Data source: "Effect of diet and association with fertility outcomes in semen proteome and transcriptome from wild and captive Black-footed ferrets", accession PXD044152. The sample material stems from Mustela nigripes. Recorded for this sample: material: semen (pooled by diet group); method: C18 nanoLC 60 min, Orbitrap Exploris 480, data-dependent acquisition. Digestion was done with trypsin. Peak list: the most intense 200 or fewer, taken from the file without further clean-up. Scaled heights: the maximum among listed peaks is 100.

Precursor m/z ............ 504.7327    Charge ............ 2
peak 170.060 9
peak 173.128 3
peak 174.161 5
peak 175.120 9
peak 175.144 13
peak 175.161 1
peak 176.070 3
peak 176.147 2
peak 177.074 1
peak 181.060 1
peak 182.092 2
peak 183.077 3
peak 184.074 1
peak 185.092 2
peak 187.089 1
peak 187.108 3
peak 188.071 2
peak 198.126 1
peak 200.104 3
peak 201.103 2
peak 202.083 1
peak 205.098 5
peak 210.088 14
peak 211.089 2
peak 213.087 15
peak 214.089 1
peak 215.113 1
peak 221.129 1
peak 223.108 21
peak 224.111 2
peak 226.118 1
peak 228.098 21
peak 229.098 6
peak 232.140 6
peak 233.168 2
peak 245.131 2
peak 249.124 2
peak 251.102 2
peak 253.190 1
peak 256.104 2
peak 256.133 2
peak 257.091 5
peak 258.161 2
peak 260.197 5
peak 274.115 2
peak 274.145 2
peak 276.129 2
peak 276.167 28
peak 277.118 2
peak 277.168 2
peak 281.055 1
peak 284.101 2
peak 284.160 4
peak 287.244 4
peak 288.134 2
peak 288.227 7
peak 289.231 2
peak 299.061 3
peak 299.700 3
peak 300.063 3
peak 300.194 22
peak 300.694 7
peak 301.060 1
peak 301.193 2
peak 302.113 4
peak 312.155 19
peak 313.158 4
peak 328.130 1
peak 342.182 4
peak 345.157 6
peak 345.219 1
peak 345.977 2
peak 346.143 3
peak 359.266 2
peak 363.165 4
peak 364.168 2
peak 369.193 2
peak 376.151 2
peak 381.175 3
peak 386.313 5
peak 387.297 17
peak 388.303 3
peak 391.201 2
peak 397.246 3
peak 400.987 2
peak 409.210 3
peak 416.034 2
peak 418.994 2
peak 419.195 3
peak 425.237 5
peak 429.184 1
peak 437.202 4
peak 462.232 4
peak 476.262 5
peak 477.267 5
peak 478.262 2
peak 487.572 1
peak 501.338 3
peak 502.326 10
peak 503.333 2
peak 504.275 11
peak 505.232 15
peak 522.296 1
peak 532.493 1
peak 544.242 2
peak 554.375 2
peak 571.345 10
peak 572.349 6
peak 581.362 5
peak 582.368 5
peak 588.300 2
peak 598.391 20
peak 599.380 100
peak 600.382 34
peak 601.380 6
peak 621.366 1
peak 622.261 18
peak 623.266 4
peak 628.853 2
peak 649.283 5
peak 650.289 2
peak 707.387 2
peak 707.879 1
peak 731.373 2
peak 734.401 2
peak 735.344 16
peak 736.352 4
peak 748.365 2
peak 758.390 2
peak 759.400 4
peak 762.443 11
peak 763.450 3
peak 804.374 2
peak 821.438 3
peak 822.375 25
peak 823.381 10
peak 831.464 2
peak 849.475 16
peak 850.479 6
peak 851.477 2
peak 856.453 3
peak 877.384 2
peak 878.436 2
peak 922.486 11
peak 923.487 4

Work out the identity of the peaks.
[(175.12, "y1"), (276.17, "y2"), (391.20, "y3"), (462.23, "y4"), (622.26, "y5"), (735.34, "y6"), (822.38, "y7"), (274.12, "b2"), (258.16, "y2-H2O"), (223.11, "y4-NH3^2"), (804.37, "y7-H2O"), (256.10, "b2-H2O"), (369.19, "b3-H2O"), (345.16, "LC(cam)A internal"), (277.17, "y2 13C"), (623.27, "y5 13C"), (736.35, "y6 13C"), (823.38, "y7 13C")]

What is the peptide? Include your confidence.
WSLC(cam)ADTR
Probability correct: 99%

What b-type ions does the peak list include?
b2.

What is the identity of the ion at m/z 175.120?
Peak m/z 175.120 -> y1: the last residue (R), charge 1+.

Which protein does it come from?
Epididymal sperm-binding protein 1 (ELSPBP1, M3XZ35, Mustela putorius), residues 190 to 197.

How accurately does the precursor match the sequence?
The deviation from the calculated m/z of 504.7320 is +1.4 ppm.